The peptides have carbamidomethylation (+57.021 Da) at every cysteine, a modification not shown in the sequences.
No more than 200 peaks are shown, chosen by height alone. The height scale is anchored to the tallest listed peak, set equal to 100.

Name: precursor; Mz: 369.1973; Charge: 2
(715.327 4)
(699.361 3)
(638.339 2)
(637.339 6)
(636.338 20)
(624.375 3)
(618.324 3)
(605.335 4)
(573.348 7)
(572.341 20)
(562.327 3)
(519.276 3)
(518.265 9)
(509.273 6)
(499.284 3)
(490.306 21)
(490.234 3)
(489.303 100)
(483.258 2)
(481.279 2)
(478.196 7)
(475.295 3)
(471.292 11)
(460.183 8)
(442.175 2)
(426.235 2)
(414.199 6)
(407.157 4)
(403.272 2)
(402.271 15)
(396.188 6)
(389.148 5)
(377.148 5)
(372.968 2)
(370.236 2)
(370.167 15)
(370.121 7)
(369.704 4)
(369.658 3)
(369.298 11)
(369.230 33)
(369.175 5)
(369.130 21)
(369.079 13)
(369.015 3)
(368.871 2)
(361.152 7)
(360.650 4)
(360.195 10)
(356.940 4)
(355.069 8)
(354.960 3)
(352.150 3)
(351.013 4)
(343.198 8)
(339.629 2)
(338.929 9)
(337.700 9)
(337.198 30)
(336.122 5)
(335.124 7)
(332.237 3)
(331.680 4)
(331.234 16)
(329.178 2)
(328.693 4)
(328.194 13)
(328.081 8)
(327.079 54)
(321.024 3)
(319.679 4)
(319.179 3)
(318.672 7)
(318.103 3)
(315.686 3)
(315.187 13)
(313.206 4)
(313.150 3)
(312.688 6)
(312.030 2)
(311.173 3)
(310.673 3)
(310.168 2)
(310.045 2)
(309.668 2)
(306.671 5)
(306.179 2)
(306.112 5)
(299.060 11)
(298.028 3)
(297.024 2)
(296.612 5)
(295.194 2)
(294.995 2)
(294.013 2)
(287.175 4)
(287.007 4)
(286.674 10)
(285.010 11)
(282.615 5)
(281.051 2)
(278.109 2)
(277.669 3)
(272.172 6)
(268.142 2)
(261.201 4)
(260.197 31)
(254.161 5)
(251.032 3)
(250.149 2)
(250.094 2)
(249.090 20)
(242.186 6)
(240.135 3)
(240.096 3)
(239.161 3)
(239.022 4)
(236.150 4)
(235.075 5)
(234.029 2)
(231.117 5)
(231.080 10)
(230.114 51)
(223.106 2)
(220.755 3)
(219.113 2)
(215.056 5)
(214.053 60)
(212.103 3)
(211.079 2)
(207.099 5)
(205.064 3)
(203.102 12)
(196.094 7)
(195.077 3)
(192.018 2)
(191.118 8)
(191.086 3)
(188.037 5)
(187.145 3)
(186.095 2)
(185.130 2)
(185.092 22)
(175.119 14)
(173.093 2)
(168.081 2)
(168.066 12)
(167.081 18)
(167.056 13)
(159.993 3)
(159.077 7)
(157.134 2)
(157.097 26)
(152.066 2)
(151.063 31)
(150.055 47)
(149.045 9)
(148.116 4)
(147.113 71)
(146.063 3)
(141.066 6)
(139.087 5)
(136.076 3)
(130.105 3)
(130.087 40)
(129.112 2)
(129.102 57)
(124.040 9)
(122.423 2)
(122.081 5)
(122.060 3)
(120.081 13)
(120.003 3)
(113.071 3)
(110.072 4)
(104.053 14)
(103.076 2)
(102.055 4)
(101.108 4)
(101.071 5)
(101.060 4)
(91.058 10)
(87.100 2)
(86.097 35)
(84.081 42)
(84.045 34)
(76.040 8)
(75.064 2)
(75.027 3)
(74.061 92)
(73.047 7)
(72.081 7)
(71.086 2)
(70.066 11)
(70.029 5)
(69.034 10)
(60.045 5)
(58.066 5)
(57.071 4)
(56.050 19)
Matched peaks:
  147.11 y1
  260.20 y2
  331.23 y3
  402.27 y4
  489.30 y5
  636.34 y6
  318.67 y6^2+
  249.09 b2
  336.12 b3
  407.16 b4
  478.20 b5
  129.10 y1-H2O
  130.09 y1-NH3
  242.19 y2-H2O
  471.29 y5-H2O
  236.15 y5-H2O^2+
  572.34 y6-CH4SO
  618.32 y6-H2O
  286.67 y6-CH4SO^2+
  309.67 y6-H2O^2+
  185.09 b2-CH4SO
  231.08 b2-H2O
  389.15 b4-H2O
  414.20 b5-CH4SO
  460.18 b5-H2O
  74.06 a1
  337.20 parent-CH4SO^2+
  360.20 parent-H2O^2+
  212.10 int. SAA-H2O
  230.11 int. SAA
  306.11 int. M[+15.9949]SA
  343.20 int. SAAL
  377.15 int. M[+15.9949]SAA
  60.05 imm S
  84.08 imm K-NH3
  86.10 imm L/I
  101.11 imm K
  104.05 imm M
  75.06 a1 iso1
  87.10 imm L/I iso1
  130.11 y1-H2O iso1
  148.12 y1 iso1
  186.10 b2-CH4SO iso1
  231.12 int. SAA iso1
  250.09 b2 iso1
  261.20 y2 iso1
  287.18 y6-CH4SO^2+ iso1
  332.24 y3 iso1
  337.70 parent-CH4SO^2+ iso1
  403.27 y4 iso1
  490.31 y5 iso1
  573.35 y6-CH4SO iso1
  637.34 y6 iso1
  638.34 y6 iso2
Matches:
1) TM[+15.9949]SAALK 99%
Chemical formula: C30H56N8O11S | Monoisotopic mass: 736.3789 Da | Precursor mass error: +1.5 ppm | Bonds covered: 6 of 6 | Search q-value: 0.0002 | Protein: Lipoamide acyltransferase component of branched-chain alpha-keto acid dehydrogenase complex, mitochondrial (DBT, P11182) | Residues: 266-272 | Organism: Homo sapiens | Residues whose order the peaks leave open: none

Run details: The sample was taken from Homo sapiens. Sample details: treatment: bait: biotinylated LINC00955 RNA probe. Proteins were cut into peptides with trypsin. Mass spectrometer Q Exactive HF, fragmentation HCD.